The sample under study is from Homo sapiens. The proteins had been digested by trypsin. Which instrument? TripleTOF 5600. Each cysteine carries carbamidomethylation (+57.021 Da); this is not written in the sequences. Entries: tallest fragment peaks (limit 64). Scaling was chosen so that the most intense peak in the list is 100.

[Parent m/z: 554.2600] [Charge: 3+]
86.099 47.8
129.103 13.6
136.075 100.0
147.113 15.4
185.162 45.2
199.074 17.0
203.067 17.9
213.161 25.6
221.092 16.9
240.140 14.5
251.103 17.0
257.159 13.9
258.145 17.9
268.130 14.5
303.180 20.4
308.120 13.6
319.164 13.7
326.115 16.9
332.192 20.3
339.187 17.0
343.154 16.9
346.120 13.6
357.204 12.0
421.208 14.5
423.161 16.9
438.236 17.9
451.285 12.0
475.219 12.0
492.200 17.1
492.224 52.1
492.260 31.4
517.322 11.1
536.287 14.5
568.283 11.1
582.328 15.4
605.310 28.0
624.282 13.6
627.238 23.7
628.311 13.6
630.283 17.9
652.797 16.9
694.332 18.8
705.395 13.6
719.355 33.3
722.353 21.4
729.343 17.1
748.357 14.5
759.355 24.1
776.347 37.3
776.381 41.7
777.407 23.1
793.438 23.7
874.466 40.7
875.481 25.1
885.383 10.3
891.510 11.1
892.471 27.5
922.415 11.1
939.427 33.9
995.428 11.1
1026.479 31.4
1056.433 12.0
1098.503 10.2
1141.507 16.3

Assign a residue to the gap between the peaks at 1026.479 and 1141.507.
Measured gap 115.028 versus residue mass 115.027: a match to aspartate (D).

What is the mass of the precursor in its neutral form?
Neutral mass: 1659.758 Da; formula: (m/z − 1.00728) × 3.

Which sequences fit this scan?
{"LVSGYDSYGNICGQK": 0.99}

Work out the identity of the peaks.
imm Y at 136.08, y4 at 492.22, imm L/I at 86.10, a2 at 185.16, y7 at 776.38, y8 at 939.43, y6 at 719.36, y9 at 1026.48, y5 at 605.31, b2 at 213.16, y7-NH3 at 759.36, y3 at 332.19, DS internal at 203.07, y2-NH3 at 258.15, SY internal at 251.10, GY internal at 221.09, y10 at 1141.51, y1 at 147.11, y1-H2O at 129.10, CGQ internal at 346.12, y8-NH3 at 922.42, b8 at 885.38

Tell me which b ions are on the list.
b2 and b8.

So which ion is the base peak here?
m/z 136.075 is due to imm Y, that is, the immonium ion of tyrosine.